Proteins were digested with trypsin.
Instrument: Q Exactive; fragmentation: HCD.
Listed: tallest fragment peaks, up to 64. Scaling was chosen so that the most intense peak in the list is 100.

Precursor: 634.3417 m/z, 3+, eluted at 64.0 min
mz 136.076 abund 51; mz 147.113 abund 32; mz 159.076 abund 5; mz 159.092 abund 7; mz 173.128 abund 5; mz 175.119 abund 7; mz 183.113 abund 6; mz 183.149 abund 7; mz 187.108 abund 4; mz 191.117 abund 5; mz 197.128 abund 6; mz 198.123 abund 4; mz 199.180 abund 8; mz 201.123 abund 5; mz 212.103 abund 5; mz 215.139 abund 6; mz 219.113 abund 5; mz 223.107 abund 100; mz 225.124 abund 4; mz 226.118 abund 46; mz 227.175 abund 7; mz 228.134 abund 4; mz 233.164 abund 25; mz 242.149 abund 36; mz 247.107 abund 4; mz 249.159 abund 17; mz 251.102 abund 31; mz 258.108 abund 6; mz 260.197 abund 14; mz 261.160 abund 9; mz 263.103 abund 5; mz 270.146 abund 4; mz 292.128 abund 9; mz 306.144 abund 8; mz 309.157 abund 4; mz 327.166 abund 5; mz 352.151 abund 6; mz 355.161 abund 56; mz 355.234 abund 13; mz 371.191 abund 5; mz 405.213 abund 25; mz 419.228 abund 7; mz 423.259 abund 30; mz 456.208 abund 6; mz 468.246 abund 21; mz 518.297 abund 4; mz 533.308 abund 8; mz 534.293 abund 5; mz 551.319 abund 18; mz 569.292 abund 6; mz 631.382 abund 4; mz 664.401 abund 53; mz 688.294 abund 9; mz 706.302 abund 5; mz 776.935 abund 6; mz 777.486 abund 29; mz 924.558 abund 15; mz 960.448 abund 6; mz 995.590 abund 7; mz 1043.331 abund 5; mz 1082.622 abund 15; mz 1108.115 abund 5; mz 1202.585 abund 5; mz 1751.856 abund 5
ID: SYTPQEISAFILQYIK (confidence 0.99)
PTMs: none
Molecular formula: C90H137N19O26
Calculated mass: 1899.9982 Da
Error: +2.7 ppm
Share of listed intensity explained: 86%
Bond coverage: 12 of 15
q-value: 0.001
Residues the ladder does not order: S1-Y2, P4-E6
Assignments: a(2) = 223.107, int(PQE) = 355.161, y(5) = 664.401, imm. Y = 136.076, int(PQ) = 226.118, int(LQ) = 242.149, y(1) = 147.113, b(2) = 251.102, y(3) = 423.259, y(6) = 777.486, int(LQY) = 405.213, int(FI-CO) = 233.164, int(PQEI) = 468.246, y(4) = 551.319, y(7) = 924.558, y(9) = 1082.622, y(2) = 260.197, int(ILQ) = 355.234, int(FI) = 261.160, b(6)-H2O = 688.294, int(QY) = 292.128, int(SAF) = 306.144, y(4)-H2O = 533.308, int(IL-CO) = 199.180, y(8) = 995.590, int(ISAF) = 419.228, int(IL) = 227.175, int(IS-H2O) = 183.113, b(3) = 352.151, int(QE) = 258.108, int(TPQE) = 456.208, int(IS) = 201.123, y(4)-NH3 = 534.293, int(TPQ) = 327.166, int(AF) = 219.113, int(AF-CO) = 191.117, b(6) = 706.302, int(IS-CO) = 173.128, int(SA) = 159.076, int(QEI) = 371.191, int(PQ-CO) = 198.123, int(ILQY) = 518.297, int(TPQ-H2O) = 309.157